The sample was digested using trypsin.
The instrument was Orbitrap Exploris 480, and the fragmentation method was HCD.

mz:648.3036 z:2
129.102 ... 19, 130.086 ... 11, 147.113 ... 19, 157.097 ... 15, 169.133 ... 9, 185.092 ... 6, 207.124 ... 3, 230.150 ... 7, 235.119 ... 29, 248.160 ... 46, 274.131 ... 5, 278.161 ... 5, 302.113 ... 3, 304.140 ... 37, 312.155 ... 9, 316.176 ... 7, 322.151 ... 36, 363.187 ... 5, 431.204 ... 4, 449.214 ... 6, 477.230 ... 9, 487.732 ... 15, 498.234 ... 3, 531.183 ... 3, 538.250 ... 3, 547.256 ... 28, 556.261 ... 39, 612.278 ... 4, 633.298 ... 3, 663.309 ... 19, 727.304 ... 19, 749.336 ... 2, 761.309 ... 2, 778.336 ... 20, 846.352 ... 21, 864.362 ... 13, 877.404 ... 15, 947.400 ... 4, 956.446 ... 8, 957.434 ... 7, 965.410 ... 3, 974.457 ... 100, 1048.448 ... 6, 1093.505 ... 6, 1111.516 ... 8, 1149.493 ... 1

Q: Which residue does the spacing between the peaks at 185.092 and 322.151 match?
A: That is a gap of 137.059, so it matches histidine (H) (residue mass 137.059).

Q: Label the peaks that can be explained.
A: 147.113 = y1 +K, 248.160 = y2 +T, 363.187 = y3 +D, 477.230 = y4 +N, 663.309 = y5 +W, 778.336 = y6 +D, 877.404 = y7 +V, 974.457 = y8 +P, 487.732 = y8²⁺, 1111.516 = y9 +H, 556.261 = y9²⁺, 185.092 = b2 +SP, 322.151 = b3 +H, 633.298 = b6 +PVD, 1048.448 = b9 +WND, 1149.493 = b10 +T, 129.102 = y1-H2O, 130.086 = y1-NH3, 230.150 = y2-H2O, 761.309 = y6-NH3, 956.446 = y8-H2O, 957.434 = y8-NH3, 1093.505 = y9-H2O, 547.256 = y9-H2O²⁺, 304.140 = b3-H2O, 157.097 = a2, 207.124 = PH-CO internal, 235.119 = PH internal, 302.113 = DW internal, 312.155 = PVD internal, 449.214 = HPVD internal, 498.234 = PVDW internal, 531.183 = DWND internal, 612.278 = PVDWN internal, 727.304 = PVDWND internal

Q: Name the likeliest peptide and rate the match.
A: SPHPVDWNDTK
Match probability: 0.99

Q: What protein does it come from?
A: ATP-dependent DNA/RNA helicase DHX36 (DHX36, Q9H2U1), residues 963 to 973.

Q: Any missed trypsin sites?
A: None present.